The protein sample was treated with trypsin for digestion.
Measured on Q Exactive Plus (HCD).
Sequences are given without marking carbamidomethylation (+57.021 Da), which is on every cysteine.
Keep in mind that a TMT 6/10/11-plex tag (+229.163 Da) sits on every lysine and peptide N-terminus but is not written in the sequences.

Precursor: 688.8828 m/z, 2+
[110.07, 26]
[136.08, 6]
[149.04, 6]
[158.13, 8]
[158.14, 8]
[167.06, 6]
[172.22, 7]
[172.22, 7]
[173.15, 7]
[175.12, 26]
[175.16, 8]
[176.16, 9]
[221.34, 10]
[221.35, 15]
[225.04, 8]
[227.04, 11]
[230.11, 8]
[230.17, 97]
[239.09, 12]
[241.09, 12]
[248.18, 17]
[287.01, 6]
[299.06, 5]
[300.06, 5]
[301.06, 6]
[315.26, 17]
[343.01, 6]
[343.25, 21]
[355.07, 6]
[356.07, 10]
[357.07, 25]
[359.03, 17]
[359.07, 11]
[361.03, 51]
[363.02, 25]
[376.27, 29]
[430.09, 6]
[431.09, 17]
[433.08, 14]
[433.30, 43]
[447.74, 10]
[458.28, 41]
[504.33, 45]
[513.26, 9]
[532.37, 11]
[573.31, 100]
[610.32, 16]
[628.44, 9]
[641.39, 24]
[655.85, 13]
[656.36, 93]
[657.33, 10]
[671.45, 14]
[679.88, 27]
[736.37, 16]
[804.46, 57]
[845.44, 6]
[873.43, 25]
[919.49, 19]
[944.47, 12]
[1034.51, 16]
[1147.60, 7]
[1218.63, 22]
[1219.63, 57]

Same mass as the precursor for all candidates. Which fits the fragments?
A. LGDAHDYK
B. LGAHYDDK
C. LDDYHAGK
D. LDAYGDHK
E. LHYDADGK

Selected: C, LDDYHAGK. Ion matches (b and y): 3 for A, 3 for B, 13 for C, 5 for D and 5 for E.

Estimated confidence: confident, 99%
Explained peaks: 376.27: y1+; 433.30: y2+; 504.33: y3+; 641.39: y4+; 804.46: y5+; 919.49: y6+; 1034.51: y7+; 343.25: b1+; 458.28: b2+; 573.31: b3+; 736.37: b4+; 873.43: b5+; 944.47: b6+; 315.26: a1+; 845.44: a5+; 679.88: p-H2O++; 110.07: Imm-H; 136.08: Imm-Y; 230.17: intact tag